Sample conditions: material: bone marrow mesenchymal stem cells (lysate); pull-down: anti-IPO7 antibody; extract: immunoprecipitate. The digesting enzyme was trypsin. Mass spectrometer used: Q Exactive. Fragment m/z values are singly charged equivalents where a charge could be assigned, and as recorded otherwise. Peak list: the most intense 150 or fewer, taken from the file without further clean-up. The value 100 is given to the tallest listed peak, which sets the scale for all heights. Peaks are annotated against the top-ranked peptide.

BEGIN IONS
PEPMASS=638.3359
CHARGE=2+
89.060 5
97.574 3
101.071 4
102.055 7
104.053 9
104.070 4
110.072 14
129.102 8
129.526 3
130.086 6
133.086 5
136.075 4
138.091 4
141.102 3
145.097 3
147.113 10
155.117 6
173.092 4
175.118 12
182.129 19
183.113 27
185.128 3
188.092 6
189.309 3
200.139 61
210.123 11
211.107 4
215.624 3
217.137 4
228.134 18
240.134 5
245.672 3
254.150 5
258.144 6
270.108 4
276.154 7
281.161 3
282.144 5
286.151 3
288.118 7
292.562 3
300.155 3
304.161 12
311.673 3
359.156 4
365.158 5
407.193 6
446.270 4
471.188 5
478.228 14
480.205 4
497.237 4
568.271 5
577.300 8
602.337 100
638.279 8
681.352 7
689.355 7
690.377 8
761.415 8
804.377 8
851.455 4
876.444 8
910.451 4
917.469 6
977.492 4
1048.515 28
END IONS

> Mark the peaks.
147.113 [y(1) +K]; 276.154 [y(2) +E]; 407.193 [y(3) +M]; 478.228 [y(4) +A]; 577.300 [y(5) +V]; 690.377 [y(6) +L]; 761.415 [y(7) +A]; 876.444 [y(8) +D]; 977.492 [y(9) +T]; 1048.515 [y(10) +A]; 228.134 [b(2) +QV]; 129.102 [y(1)-H2O]; 130.086 [y(1)-NH3]; 258.144 [y(2)-H2O]; 210.123 [b(2)-H2O]; 211.107 [b(2)-NH3]; 281.161 [b(3)-H2O]; 282.144 [b(3)-NH3]; 497.237 [b(5)-H2O]; 568.271 [b(6)-H2O]; 681.352 [b(7)-H2O]; 851.455 [b(9)-H2O]; 101.071 [a(1)]; 200.139 [a(2)]; 145.097 [AT-CO internal]; 173.092 [AT internal]; 185.128 [AL internal]; 270.108 [ATD-H2O internal]; 288.118 [ATD internal]; 300.155 [DAL internal]; 359.156 [ATDA internal]; 102.055 [immonium E]; 104.053 [immonium M]

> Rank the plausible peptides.
- QVATDALVAMEK	secure, 99%

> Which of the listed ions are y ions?
y1, y2, y3, y4, y5, y6, y7, y8, y9 and y10.